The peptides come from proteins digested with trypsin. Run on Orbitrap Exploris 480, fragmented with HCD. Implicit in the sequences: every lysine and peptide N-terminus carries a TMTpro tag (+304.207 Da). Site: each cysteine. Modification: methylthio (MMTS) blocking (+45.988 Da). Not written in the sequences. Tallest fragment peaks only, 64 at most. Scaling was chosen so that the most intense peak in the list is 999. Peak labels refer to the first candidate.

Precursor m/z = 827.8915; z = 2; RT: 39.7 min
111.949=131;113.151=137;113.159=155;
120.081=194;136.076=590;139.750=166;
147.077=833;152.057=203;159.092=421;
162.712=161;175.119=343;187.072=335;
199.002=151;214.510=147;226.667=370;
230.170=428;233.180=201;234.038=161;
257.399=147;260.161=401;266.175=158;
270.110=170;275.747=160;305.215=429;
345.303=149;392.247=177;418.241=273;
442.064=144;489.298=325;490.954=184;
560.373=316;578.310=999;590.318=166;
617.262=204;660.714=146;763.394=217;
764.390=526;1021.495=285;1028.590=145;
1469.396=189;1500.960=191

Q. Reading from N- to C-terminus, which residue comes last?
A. Glutamine, i.e. Q.

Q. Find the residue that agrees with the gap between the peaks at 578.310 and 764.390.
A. A residue mass of 186.079, that of tryptophan (W), matches the observed gap of 186.080.

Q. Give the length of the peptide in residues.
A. Length: 12 residues.

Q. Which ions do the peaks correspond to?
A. {"y1": 147.077, "Imm-W": 159.092, "y2": 260.161, "whole tag": 305.215, "b1": 392.247, "b3": 578.310, "b4": 764.390, "b6": 1021.495}

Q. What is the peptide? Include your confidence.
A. SGEWQETSGEIQ (99%)

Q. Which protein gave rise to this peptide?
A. Wings apart-like protein homolog (WAPL, Q7Z5K2), residues 1069 to 1080.

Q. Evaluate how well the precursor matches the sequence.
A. The calculated value is m/z 827.8976, and the resulting error is -7.4 ppm.